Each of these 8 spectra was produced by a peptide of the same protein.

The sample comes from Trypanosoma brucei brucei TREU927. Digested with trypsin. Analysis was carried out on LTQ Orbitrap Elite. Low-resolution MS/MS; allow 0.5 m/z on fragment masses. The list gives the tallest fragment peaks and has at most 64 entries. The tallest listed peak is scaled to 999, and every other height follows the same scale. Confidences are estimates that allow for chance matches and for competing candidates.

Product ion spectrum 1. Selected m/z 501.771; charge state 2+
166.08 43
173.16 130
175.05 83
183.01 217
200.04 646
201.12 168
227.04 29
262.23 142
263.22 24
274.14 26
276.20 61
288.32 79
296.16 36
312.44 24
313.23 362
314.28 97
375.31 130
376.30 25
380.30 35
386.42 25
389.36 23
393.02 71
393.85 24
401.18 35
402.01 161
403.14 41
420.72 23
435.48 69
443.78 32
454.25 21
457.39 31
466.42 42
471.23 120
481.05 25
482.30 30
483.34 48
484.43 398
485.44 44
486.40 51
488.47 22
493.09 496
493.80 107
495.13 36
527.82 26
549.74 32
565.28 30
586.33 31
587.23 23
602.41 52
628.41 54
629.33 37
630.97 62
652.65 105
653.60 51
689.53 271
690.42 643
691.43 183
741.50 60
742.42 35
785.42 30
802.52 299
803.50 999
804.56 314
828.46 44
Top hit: AQLWELSR [near certain, 99%]
Assigned peaks:
166.08 43 unknown
173.16 130 unknown
175.05 83 y1
183.01 217 b2-NH3
200.04 646 b2
201.12 168 unknown
227.04 29 unknown
262.23 142 y2
263.22 24 unknown
274.14 26 unknown
276.20 61 unknown
288.32 79 unknown
296.16 36 b3-NH3
312.44 24 unknown
313.23 362 b3
314.28 97 unknown
375.31 130 y3
376.30 25 y3 iso1
380.30 35 unknown
386.42 25 unknown
389.36 23 unknown
393.02 71 unknown
393.85 24 unknown
401.18 35 unknown
402.01 161 unknown
403.14 41 unknown
420.72 23 unknown
435.48 69 unknown
443.78 32 unknown
454.25 21 unknown
457.39 31 unknown
466.42 42 unknown
471.23 120 unknown
481.05 25 unknown
482.30 30 b4-NH3
483.34 48 unknown
484.43 398 unknown
485.44 44 unknown
486.40 51 y4-H2O
488.47 22 unknown
493.09 496 precursor-H2O^2+
493.80 107 unknown
495.13 36 unknown
527.82 26 unknown
549.74 32 unknown
565.28 30 unknown
586.33 31 unknown
587.23 23 unknown
602.41 52 unknown
628.41 54 b5
629.33 37 unknown
630.97 62 unknown
652.65 105 unknown
653.60 51 unknown
689.53 271 unknown
690.42 643 y5
691.43 183 y5 iso1
741.50 60 b6
742.42 35 b6 iso1
785.42 30 y6-H2O
802.52 299 unknown
803.50 999 y6
804.56 314 y6 iso1
828.46 44 b7

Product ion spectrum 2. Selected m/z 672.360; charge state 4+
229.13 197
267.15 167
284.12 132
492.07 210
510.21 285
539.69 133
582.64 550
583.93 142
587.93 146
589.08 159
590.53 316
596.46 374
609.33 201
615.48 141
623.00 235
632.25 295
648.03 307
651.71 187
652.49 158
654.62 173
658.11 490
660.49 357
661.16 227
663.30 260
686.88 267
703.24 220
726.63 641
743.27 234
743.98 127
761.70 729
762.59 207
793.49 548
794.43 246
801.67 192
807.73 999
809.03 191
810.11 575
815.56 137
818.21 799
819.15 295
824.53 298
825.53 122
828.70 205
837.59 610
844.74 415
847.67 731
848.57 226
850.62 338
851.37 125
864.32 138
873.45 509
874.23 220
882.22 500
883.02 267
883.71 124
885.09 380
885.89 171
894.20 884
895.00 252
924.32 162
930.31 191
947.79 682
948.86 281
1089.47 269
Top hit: HEAATPWMQLVQHGKKEEAAALLK [near certain, 99%]
Assigned peaks:
229.13 197 unknown
267.15 167 b2
284.12 132 unknown
492.07 210 unknown
510.21 285 b5
539.69 133 unknown
582.64 550 unknown
583.93 142 unknown
587.93 146 unknown
589.08 159 unknown
590.53 316 unknown
596.46 374 unknown
609.33 201 unknown
615.48 141 unknown
623.00 235 unknown
632.25 295 unknown
648.03 307 y12^2+
651.71 187 unknown
652.49 158 unknown
654.62 173 unknown
658.11 490 b17^3+
660.49 357 unknown
661.16 227 unknown
663.30 260 unknown
686.88 267 unknown
703.24 220 unknown
726.63 641 y19^3+
743.27 234 unknown
743.98 127 unknown
761.70 729 y14^2+
762.59 207 unknown
793.49 548 b7
794.43 246 b7 iso1
801.67 192 unknown
807.73 999 y22^3+
809.03 191 unknown
810.11 575 b22^3+
815.56 137 unknown
818.21 799 y15^2+
819.15 295 unknown
824.53 298 unknown
825.53 122 unknown
828.70 205 unknown
837.59 610 unknown
844.74 415 y8
847.67 731 b23^3+
848.57 226 unknown
850.62 338 y23^3+
851.37 125 unknown
864.32 138 unknown
873.45 509 unknown
874.23 220 unknown
882.22 500 y16^2+
883.02 267 unknown
883.71 124 unknown
885.09 380 unknown
885.89 171 unknown
894.20 884 unknown
895.00 252 unknown
924.32 162 b8
930.31 191 unknown
947.79 682 y17^2+
948.86 281 unknown
1089.47 269 y19^2+

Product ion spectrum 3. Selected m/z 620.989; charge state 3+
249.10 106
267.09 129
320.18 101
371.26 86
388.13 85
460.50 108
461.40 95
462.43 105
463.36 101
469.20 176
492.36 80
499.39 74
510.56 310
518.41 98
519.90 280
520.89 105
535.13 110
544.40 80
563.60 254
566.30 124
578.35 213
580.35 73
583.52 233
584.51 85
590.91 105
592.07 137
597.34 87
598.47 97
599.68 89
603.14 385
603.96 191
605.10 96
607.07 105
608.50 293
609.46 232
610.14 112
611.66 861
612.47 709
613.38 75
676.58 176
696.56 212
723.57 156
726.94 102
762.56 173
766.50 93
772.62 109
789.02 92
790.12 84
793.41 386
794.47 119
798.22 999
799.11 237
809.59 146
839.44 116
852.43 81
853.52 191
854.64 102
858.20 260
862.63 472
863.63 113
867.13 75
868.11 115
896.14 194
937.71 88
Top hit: HEAATPWMQLVQHGKK [near certain, 99%]
Assigned peaks:
249.10 106 unknown
267.09 129 b2
320.18 101 b3-H2O
371.26 86 unknown
388.13 85 unknown
460.50 108 unknown
461.40 95 unknown
462.43 105 unknown
463.36 101 unknown
469.20 176 y4 or y8^2+
492.36 80 b5-H2O
499.39 74 unknown
510.56 310 b5 or b13^3+
518.41 98 unknown
519.90 280 unknown
520.89 105 unknown
535.13 110 y9^2+
544.40 80 unknown
563.60 254 unknown
566.30 124 unknown
578.35 213 unknown
580.35 73 y5-NH3
583.52 233 b10^2+
584.51 85 unknown
590.91 105 unknown
592.07 137 unknown
597.34 87 y5
598.47 97 unknown
599.68 89 unknown
603.14 385 unknown
603.96 191 unknown
605.10 96 unknown
607.07 105 unknown
608.50 293 unknown
609.46 232 unknown
610.14 112 unknown
611.66 861 unknown
612.47 709 unknown
613.38 75 unknown
676.58 176 y11^2+
696.56 212 y6
723.57 156 unknown
726.94 102 y12^2+
762.56 173 y13^2+
766.50 93 unknown
772.62 109 unknown
789.02 92 unknown
790.12 84 unknown
793.41 386 b7
794.47 119 b7 iso1
798.22 999 y14^2+
799.11 237 unknown
809.59 146 y7
839.44 116 unknown
852.43 81 unknown
853.52 191 unknown
854.64 102 unknown
858.20 260 b15^2+
862.63 472 y15^2+
863.63 113 unknown
867.13 75 unknown
868.11 115 unknown
896.14 194 unknown
937.71 88 y8

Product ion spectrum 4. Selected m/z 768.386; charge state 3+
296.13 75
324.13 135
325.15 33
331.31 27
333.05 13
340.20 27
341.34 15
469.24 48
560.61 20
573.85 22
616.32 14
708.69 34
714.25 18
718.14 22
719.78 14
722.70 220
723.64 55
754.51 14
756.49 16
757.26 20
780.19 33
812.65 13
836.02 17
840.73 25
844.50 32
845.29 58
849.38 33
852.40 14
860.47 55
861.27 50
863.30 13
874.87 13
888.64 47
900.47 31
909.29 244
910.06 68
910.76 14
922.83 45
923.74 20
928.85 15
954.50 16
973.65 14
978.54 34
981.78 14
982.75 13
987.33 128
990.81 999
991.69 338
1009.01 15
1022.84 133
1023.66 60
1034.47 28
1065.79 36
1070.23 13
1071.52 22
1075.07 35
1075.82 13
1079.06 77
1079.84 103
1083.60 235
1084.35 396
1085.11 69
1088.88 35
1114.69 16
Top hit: HWYEEDANTLRPLAFEALK [near certain, 99%]
Assigned peaks:
296.13 75 unknown
324.13 135 b2
325.15 33 unknown
331.31 27 y3
333.05 13 unknown
340.20 27 unknown
341.34 15 unknown
469.24 48 b3-H2O
560.61 20 unknown
573.85 22 b9^2+
616.32 14 unknown
708.69 34 b11^2+
714.25 18 unknown
718.14 22 unknown
719.78 14 unknown
722.70 220 y13^2+
723.64 55 unknown
754.51 14 unknown
756.49 16 unknown
757.26 20 unknown
780.19 33 y14^2+
812.65 13 unknown
836.02 17 unknown
840.73 25 unknown
844.50 32 y15^2+
845.29 58 unknown
849.38 33 unknown
852.40 14 unknown
860.47 55 b6
861.27 50 unknown
863.30 13 unknown
874.87 13 unknown
888.64 47 y8
900.47 31 unknown
909.29 244 y16^2+
910.06 68 unknown
910.76 14 unknown
922.83 45 b15^2+
923.74 20 unknown
928.85 15 unknown
954.50 16 unknown
973.65 14 unknown
978.54 34 unknown
981.78 14 unknown
982.75 13 unknown
987.33 128 b16^2+
990.81 999 y17^2+
991.69 338 unknown
1009.01 15 unknown
1022.84 133 b17^2+
1023.66 60 unknown
1034.47 28 unknown
1065.79 36 unknown
1070.23 13 unknown
1071.52 22 unknown
1075.07 35 unknown
1075.82 13 unknown
1079.06 77 b18^2+
1079.84 103 unknown
1083.60 235 y18^2+
1084.35 396 unknown
1085.11 69 unknown
1088.88 35 unknown
1114.69 16 unknown

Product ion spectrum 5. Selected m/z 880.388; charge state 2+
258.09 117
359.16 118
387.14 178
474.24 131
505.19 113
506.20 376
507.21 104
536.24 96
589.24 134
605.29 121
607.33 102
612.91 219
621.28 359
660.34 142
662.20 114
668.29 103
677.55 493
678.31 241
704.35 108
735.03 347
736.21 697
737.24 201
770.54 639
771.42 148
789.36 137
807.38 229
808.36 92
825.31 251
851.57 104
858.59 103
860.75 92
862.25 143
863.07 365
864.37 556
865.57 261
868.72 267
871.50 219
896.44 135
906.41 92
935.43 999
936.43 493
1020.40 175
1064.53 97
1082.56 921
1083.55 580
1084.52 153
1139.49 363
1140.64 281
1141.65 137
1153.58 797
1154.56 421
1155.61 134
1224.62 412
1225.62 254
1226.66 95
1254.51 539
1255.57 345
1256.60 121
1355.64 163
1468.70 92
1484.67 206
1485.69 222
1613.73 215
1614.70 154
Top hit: GYADEAAFAKDDTEEK [near certain, 99%]
Assigned peaks:
258.09 117 y2-H2O
359.16 118 unknown
387.14 178 y3-H2O
474.24 131 unknown
505.19 113 unknown
506.20 376 y4
507.21 104 y4 iso1
536.24 96 b5
589.24 134 b6-H2O
605.29 121 unknown
607.33 102 b6
612.91 219 y11^2+
621.28 359 y5
660.34 142 b7-H2O
662.20 114 unknown
668.29 103 unknown
677.55 493 y12^2+
678.31 241 b7
704.35 108 unknown
735.03 347 y13^2+
736.21 697 y6
737.24 201 y6 iso1
770.54 639 y14^2+
771.42 148 unknown
789.36 137 unknown
807.38 229 b8-H2O or b15^2+
808.36 92 unknown
825.31 251 b8
851.57 104 unknown
858.59 103 unknown
860.75 92 unknown
862.25 143 unknown
863.07 365 unknown
864.37 556 y7
865.57 261 unknown
868.72 267 unknown
871.50 219 precursor-H2O^2+
896.44 135 b9
906.41 92 unknown
935.43 999 y8
936.43 493 y8 iso1
1020.40 175 unknown
1064.53 97 y9-H2O
1082.56 921 y9
1083.55 580 y9 iso1
1084.52 153 unknown
1139.49 363 b11
1140.64 281 b11 iso1
1141.65 137 unknown
1153.58 797 y10
1154.56 421 y10 iso1
1155.61 134 unknown
1224.62 412 y11
1225.62 254 y11 iso1
1226.66 95 unknown
1254.51 539 b12
1255.57 345 b12 iso1
1256.60 121 unknown
1355.64 163 b13
1468.70 92 y13
1484.67 206 b14
1485.69 222 b14 iso1
1613.73 215 b15
1614.70 154 b15 iso1

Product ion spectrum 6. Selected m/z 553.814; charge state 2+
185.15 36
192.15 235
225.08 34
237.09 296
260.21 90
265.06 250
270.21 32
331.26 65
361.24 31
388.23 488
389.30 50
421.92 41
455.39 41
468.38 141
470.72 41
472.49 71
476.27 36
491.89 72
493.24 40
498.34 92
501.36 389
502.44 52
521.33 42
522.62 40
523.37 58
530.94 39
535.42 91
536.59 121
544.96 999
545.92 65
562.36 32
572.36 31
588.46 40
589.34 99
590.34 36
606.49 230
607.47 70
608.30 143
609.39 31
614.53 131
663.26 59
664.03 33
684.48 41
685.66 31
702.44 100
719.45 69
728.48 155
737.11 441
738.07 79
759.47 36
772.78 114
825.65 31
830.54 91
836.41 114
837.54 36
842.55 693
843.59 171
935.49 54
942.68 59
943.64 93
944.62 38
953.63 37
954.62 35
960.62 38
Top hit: YTNNLIGALK [near certain, 99%]
Assigned peaks:
185.15 36 unknown
192.15 235 unknown
225.08 34 unknown
237.09 296 a2
260.21 90 y2
265.06 250 b2
270.21 32 unknown
331.26 65 y3
361.24 31 b3-H2O
388.23 488 y4
389.30 50 y4 iso1
421.92 41 y8^2+
455.39 41 unknown
468.38 141 unknown
470.72 41 unknown
472.49 71 unknown
476.27 36 b4-NH3
491.89 72 unknown
493.24 40 b4
498.34 92 unknown
501.36 389 y5
502.44 52 y5 iso1
521.33 42 unknown
522.62 40 unknown
523.37 58 unknown
530.94 39 unknown
535.42 91 unknown
536.59 121 unknown
544.96 999 precursor-H2O^2+
545.92 65 unknown
562.36 32 unknown
572.36 31 unknown
588.46 40 unknown
589.34 99 b5-NH3
590.34 36 b5-NH3 iso1
606.49 230 unknown
607.47 70 unknown
608.30 143 unknown
609.39 31 unknown
614.53 131 y6
663.26 59 unknown
664.03 33 unknown
684.48 41 unknown
685.66 31 unknown
702.44 100 b6-NH3
719.45 69 b6
728.48 155 y7
737.11 441 unknown
738.07 79 unknown
759.47 36 b7-NH3
772.78 114 unknown
825.65 31 unknown
830.54 91 unknown
836.41 114 unknown
837.54 36 unknown
842.55 693 y8
843.59 171 y8 iso1
935.49 54 unknown
942.68 59 unknown
943.64 93 y9
944.62 38 y9 iso1
953.63 37 unknown
954.62 35 unknown
960.62 38 b9

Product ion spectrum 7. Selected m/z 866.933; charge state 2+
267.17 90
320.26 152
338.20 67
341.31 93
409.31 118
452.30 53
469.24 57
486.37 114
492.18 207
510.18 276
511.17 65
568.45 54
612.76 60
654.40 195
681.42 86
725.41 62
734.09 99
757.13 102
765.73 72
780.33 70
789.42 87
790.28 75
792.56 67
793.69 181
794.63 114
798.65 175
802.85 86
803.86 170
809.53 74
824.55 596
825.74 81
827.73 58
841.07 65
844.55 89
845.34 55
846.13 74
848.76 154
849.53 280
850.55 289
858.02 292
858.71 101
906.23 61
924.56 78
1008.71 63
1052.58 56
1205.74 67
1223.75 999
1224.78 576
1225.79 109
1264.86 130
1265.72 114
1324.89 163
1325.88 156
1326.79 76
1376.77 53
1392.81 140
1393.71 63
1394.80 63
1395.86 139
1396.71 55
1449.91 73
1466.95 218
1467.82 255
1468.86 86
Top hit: HEAATPWMQLVQHGK [near certain, 99%]
Assigned peaks:
267.17 90 b2
320.26 152 b3-H2O
338.20 67 b3
341.31 93 y3
409.31 118 b4
452.30 53 y4-NH3
469.24 57 y4
486.37 114 unknown
492.18 207 b5-H2O
510.18 276 b5
511.17 65 b5 iso1
568.45 54 y5
612.76 60 y10^2+
654.40 195 unknown
681.42 86 y6
725.41 62 unknown
734.09 99 y13^2+
757.13 102 unknown
765.73 72 unknown
780.33 70 unknown
789.42 87 unknown
790.28 75 unknown
792.56 67 y7-NH3
793.69 181 unknown
794.63 114 unknown
798.65 175 y14^2+
802.85 86 unknown
803.86 170 unknown
809.53 74 y7
824.55 596 unknown
825.74 81 unknown
827.73 58 unknown
841.07 65 unknown
844.55 89 unknown
845.34 55 unknown
846.13 74 unknown
848.76 154 unknown
849.53 280 unknown
850.55 289 unknown
858.02 292 precursor-H2O^2+
858.71 101 unknown
906.23 61 unknown
924.56 78 b8
1008.71 63 unknown
1052.58 56 b9
1205.74 67 y10-H2O
1223.75 999 y10
1224.78 576 y10 iso1
1225.79 109 unknown
1264.86 130 b11
1265.72 114 b11 iso1
1324.89 163 y11
1325.88 156 y11 iso1
1326.79 76 unknown
1376.77 53 unknown
1392.81 140 b12
1393.71 63 b12 iso1
1394.80 63 unknown
1395.86 139 y12
1396.71 55 y12 iso1
1449.91 73 y13-NH3
1466.95 218 y13
1467.82 255 unknown
1468.86 86 unknown

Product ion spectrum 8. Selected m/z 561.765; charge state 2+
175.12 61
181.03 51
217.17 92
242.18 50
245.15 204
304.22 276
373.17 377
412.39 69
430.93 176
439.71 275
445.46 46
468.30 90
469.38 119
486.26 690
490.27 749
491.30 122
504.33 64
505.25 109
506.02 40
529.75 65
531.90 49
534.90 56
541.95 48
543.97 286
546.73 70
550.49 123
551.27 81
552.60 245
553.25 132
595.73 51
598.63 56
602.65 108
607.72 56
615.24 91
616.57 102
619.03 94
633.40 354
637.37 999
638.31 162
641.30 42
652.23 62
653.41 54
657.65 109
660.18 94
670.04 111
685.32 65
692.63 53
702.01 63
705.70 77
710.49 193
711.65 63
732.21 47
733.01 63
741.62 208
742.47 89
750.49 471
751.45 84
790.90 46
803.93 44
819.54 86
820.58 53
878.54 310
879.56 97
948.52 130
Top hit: DEQLFWER [near certain, 99%]
Assigned peaks:
175.12 61 y1
181.03 51 unknown
217.17 92 a2
242.18 50 unknown
245.15 204 b2
304.22 276 y2
373.17 377 b3
412.39 69 unknown
430.93 176 y6-H2O^2+
439.71 275 y6^2+
445.46 46 unknown
468.30 90 b4-H2O
469.38 119 unknown
486.26 690 b4
490.27 749 y3
491.30 122 y3 iso1
504.33 64 y7^2+
505.25 109 unknown
506.02 40 unknown
529.75 65 unknown
531.90 49 unknown
534.90 56 unknown
541.95 48 unknown
543.97 286 unknown
546.73 70 unknown
550.49 123 unknown
551.27 81 unknown
552.60 245 unknown
553.25 132 unknown
595.73 51 unknown
598.63 56 unknown
602.65 108 unknown
607.72 56 unknown
615.24 91 b5-H2O
616.57 102 unknown
619.03 94 unknown
633.40 354 b5
637.37 999 y4
638.31 162 y4 iso1
641.30 42 unknown
652.23 62 unknown
653.41 54 unknown
657.65 109 unknown
660.18 94 unknown
670.04 111 unknown
685.32 65 unknown
692.63 53 unknown
702.01 63 unknown
705.70 77 unknown
710.49 193 unknown
711.65 63 unknown
732.21 47 unknown
733.01 63 unknown
741.62 208 unknown
742.47 89 unknown
750.49 471 y5
751.45 84 y5 iso1
790.90 46 unknown
803.93 44 unknown
819.54 86 b6
820.58 53 b6 iso1
878.54 310 y6
879.56 97 y6 iso1
948.52 130 b7

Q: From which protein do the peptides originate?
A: Uncharacterized protein (Tb10.70.3840, Q38BP1).

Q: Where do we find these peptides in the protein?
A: YTNNLIGALK (75-84), HWYEEDANTLRPLAFEALK (214-232), HEAATPWMQLVQHGK (233-247), HEAATPWMQLVQHGKK (233-248), HEAATPWMQLVQHGKKEEAAALLK (233-256), AQLWELSR (338-345), DEQLFWER (346-353), GYADEAAFAKDDTEEK (372-387).

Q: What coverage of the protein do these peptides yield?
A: They cover 85 of 394 residues (22%).